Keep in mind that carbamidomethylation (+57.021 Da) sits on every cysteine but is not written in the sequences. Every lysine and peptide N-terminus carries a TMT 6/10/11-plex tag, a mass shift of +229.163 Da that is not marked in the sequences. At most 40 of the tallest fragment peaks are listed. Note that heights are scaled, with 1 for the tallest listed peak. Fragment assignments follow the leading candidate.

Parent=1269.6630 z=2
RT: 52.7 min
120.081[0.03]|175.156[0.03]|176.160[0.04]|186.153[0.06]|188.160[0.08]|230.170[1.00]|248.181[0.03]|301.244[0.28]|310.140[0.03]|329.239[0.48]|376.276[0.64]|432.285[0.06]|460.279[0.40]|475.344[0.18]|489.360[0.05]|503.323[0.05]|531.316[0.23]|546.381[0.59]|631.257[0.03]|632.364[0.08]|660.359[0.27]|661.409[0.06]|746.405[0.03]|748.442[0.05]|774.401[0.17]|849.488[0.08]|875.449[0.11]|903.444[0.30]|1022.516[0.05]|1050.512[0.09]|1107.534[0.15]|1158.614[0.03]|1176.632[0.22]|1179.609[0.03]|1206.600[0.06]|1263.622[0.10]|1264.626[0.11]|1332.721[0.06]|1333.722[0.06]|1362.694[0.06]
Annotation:
| m/z | ion |
|---|---|
| 230.170 | intact tag |
| 376.276 | y1 |
| 546.381 | y3 |
| 329.239 | b1 |
| 460.279 | b2 |
| 903.444 | b6 |
| 301.244 | a1 |
| 660.359 | b4 |
| 531.316 | b3 |
| 1176.632 | y9 |
| 475.344 | y2 |
| 774.401 | b5 |
| 1107.534 | b8 |
| 1264.626 | b10 iso1 |
| 875.449 | a6 |
| 1263.622 | b10 |
| 1050.512 | b7 |
| 849.488 | y6 |
| 632.364 | a4 |
| 1333.722 | y11 iso1 |
| 432.285 | a2 |
| 1206.600 | b9 |
| 1332.721 | y11 |
| 661.409 | y4 |
| 1362.694 | b11 |
| 1022.516 | a7 |
| 503.323 | a3 |
| 748.442 | y5 |
| 120.081 | imm(F) |
| 746.405 | a5 |
| 631.257 | PTETSD internal |
| 1158.614 | y9-H2O |
ID: VMAENEFGVGVPTETSDAVK
Estimated probability: 99%
Modifications: only the fixed ones
Elemental formula: C105[13C]8H182N24[15N]2O37S
Calculated monoisotopic mass: 2537.3089 Da
Matched intensity: 94%
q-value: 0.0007
Protein match: Titin (Ttn, A2ASS6)
Organism: Mus musculus
Residues whose order the peaks leave open: P12-E14

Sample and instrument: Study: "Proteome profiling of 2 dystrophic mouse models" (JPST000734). The sample was taken from Mus musculus. The sample: strain: C57BL/6 background; material: tibialis anterior muscle; health: mixed: healthy and Duchenne muscular dystrophy models; time: 16 weeks of age; multiplexed genotypes: wild type, mdx, mdx52 (3 mice each); fraction: IEF fraction 19. Enzyme: trypsin. The measurements used Q Exactive as the mass spectrometer and HCD for fragmentation.